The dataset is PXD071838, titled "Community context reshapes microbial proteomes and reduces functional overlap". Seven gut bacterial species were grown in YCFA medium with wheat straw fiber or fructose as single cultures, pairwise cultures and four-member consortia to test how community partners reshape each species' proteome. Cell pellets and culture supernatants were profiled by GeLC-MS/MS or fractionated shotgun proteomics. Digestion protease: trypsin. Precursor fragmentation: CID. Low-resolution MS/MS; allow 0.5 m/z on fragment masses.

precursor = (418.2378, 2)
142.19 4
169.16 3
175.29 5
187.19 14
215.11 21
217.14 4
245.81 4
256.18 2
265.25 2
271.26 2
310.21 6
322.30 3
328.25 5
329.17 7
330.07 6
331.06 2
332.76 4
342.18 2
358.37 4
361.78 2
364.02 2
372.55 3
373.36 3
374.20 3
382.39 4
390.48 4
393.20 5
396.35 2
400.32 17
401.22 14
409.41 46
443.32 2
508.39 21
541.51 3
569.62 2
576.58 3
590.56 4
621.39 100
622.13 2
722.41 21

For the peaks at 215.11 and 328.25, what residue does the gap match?
A difference of 113.14 is observed; it matches leucine or isoleucine (L/I), residue mass 113.08.

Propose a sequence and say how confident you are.
ITLDAFR
Est. probability: 99%

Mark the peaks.
175.29 → y1
322.30 → y2
393.20 → y3
508.39 → y4
621.39 → y5
722.41 → y6
361.78 → y6^2
215.11 → b2
328.25 → b3
443.32 → b4
310.21 → b3-H2O
187.19 → a2
409.41 → parent-H2O^2